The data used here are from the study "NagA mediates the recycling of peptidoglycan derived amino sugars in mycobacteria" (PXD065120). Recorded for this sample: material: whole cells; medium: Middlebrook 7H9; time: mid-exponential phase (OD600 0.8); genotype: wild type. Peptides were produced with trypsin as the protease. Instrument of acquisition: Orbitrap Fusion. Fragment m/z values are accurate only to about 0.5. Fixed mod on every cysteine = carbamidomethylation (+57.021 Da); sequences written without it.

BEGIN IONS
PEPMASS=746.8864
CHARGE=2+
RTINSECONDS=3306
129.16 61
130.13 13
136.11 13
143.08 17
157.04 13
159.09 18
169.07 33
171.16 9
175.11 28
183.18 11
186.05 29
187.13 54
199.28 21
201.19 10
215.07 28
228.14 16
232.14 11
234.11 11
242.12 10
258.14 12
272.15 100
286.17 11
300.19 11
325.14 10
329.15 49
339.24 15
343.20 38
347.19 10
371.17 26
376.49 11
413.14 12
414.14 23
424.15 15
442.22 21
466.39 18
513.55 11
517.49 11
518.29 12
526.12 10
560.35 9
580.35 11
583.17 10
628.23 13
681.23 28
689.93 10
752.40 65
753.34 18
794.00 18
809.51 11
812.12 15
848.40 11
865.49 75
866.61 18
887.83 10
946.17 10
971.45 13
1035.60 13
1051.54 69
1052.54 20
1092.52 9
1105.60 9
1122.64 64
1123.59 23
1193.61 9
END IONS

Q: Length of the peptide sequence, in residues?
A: It has 14 residues.

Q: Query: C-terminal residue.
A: That is arginine (R).

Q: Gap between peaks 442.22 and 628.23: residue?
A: The two peaks differ by 186.01; this matches tryptophan (W), residue mass 186.08.

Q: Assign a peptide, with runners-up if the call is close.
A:
#1 DVGVAWIATNHPGR	0.99

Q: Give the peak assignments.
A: 175.11 is y1 | 232.14 is y2 | 329.15 is y3 | 466.39 is y4 | 580.35 is y5 | 681.23 is y6 | 752.40 is y7 | 865.49 is y8 | 1051.54 is y9 | 1122.64 is y10 | 215.07 is b2 | 272.15 is b3 | 371.17 is b4 | 442.22 is b5 | 628.23 is b6 | 157.04 is y1-18 | 848.40 is y8-17 | 1105.60 is y10-17 | 187.13 is a2 | 343.20 is a4 | 414.14 is a5 | 159.09 is imm. W | 753.34 is y7 13C | 866.61 is y8 13C | 1052.54 is y9 13C | 1123.59 is y10 13C

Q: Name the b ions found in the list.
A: b2, b3, b4, b5 and b6.